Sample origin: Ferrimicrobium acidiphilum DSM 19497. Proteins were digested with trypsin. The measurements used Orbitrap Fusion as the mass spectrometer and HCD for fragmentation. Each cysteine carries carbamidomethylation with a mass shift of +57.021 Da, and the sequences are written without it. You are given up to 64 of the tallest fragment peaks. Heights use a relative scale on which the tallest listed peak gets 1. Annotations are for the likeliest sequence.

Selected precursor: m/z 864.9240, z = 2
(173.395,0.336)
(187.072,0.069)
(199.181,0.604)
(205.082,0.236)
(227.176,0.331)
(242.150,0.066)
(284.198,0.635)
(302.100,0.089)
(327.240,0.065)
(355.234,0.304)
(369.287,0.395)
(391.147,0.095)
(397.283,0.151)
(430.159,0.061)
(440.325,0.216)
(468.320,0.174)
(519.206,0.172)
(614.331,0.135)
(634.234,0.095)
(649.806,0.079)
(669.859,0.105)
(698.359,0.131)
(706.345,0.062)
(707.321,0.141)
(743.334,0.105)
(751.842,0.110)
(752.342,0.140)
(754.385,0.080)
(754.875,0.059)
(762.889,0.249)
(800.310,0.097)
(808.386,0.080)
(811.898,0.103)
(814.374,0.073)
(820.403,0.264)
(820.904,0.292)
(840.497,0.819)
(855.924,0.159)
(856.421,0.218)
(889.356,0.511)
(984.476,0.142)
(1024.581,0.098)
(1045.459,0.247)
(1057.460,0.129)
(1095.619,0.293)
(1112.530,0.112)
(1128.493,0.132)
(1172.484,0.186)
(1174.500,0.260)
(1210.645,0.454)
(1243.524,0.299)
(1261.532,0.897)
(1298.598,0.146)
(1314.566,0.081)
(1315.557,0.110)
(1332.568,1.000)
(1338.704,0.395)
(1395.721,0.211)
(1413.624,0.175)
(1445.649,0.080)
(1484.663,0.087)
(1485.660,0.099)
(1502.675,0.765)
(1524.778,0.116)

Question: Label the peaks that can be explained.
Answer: y(2) +DA (205.08), y(4) +GE (391.15), y(5) +Q (519.21), y(6) +D (634.23), y(9) +PSA (889.36), y(10) +R (1045.46), y(11) +E (1174.50), y(12) +S (1261.53), y(13) +A (1332.57), y(14) +L (1445.65), y(15) +G (1502.68), y(15)(2+) (751.84), y(16)(2+) +L (808.39), b(2) +LL (227.18), b(3) +G (284.20), b(4) +L (397.28), b(5) +A (468.32), b(8) +SER (840.50), b(10) +PS (1024.58), b(11) +A (1095.62), b(12) +D (1210.65), b(13) +Q (1338.70), b(13)(2+) (669.86), b(14) +G (1395.72), b(15) +E (1524.78), b(15)(2+) (762.89), b(16)(2+) +D (820.40), y(2)-H2O (187.07), y(12)-H2O (1243.52), y(13)-H2O (1314.57), y(15)-H2O (1484.66), y(15)-NH3 (1485.66), y(15)-NH3(2+) (743.33), a(2) (199.18), a(4) (369.29), a(5) (440.33), precursor-H2O(2+) (855.92), precursor-NH3(2+) (856.42), internal GLA (242.15), internal GED (302.10), internal LGLA (355.23), internal DQGE (430.16), y(15)(2+)+i (752.34), b(16)(2+)+i (820.90)

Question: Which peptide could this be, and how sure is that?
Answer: LLGLASERPSADQGEDA (near certain, 99%)

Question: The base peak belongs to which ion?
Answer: The peak at m/z 1332.568 belongs to y(13), i.e. the last 13 residues (ASERPSADQGEDA), charge 1+.